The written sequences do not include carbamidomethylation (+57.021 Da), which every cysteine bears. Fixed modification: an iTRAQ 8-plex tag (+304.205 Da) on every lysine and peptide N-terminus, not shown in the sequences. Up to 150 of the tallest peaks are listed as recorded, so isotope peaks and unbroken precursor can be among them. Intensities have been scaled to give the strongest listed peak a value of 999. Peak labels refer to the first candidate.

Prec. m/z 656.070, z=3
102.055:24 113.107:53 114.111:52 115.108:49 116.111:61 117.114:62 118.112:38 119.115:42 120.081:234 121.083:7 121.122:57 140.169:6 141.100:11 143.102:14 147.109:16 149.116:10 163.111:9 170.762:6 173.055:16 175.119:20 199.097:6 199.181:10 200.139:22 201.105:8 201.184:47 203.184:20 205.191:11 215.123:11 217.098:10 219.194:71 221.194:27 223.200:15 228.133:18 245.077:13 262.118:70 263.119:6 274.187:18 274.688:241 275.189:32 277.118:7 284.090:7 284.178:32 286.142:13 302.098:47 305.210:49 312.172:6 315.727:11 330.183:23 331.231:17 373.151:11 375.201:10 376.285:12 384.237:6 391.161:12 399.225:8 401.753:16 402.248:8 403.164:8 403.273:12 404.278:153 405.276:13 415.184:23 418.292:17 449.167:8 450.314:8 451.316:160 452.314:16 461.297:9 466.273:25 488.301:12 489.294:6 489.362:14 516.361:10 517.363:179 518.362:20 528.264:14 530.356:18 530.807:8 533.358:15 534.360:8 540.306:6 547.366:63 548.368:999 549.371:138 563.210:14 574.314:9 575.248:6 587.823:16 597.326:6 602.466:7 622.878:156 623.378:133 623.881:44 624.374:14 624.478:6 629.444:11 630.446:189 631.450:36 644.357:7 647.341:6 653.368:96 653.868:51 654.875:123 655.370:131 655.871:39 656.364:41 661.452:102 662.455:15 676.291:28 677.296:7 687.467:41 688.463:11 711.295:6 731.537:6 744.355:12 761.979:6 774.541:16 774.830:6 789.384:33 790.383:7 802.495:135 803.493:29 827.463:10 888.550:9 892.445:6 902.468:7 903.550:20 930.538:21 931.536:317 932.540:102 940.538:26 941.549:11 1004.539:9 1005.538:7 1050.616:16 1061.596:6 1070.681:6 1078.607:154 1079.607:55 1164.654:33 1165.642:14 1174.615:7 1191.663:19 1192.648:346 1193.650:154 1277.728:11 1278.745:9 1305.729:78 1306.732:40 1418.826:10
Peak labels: 451.32 = y1, 548.37 = y2, 274.69 = y2(2+), 661.45 = y3, 331.23 = y3(2+), 774.54 = y4, 404.28 = b1, 517.36 = b2, 630.45 = b3, 687.47 = b4, 802.50 = b5, 931.54 = b6, 1078.61 = b7, 1192.65 = b8, 1305.73 = b9, 1418.83 = b10, 530.36 = y2-H2O, 376.29 = a1, 1050.62 = a7, 1164.65 = a8, 1277.73 = a9, 173.06 = internal GD, 200.14 = internal NL-CO, 228.13 = internal NL, 245.08 = internal DE, 262.12 = internal FN, 277.12 = internal EF, 302.10 = internal GDE, 373.15 = internal EFN-H2O, 375.20 = internal FNL, 391.16 = internal EFN, 399.23 = internal LIGD, 415.18 = internal IGDE, 449.17 = internal GDEF, 102.06 = Imm-E, 305.21 = whole tag, 113.11 = reporter ion, 114.11 = reporter ion, 115.11 = reporter ion, 116.11 = reporter ion, 117.11 = reporter ion, 118.11 = reporter ion, 119.12 = reporter ion, 121.12 = reporter ion, 263.12 = internal FN iso1, 275.19 = y2(2+) iso1, 518.36 = b2 iso1, 549.37 = y2 iso1, 631.45 = b3 iso1, 662.46 = y3 iso1, 803.49 = b5 iso1, 932.54 = b6 iso1, 1079.61 = b7 iso1, 1193.65 = b8 iso1, 1306.73 = b9 iso1
Top candidate: VLIGDEFNLLPK [near certain, 99%]
Molecular formula: C78[13C]14H152N20[15N]2O24; Matched intensity: 68%; Backbone bonds with an ion: 11 of 11; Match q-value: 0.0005; Observed mass: 1965.188 Da; Residues whose order the peaks leave open: none

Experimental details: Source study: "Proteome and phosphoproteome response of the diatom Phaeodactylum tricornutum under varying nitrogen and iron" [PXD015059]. Sample source (organism): Phaeodactylum tricornutum. The sample: material: cells. Proteins were subjected to digestion with trypsin. Run on LTQ Orbitrap Velos.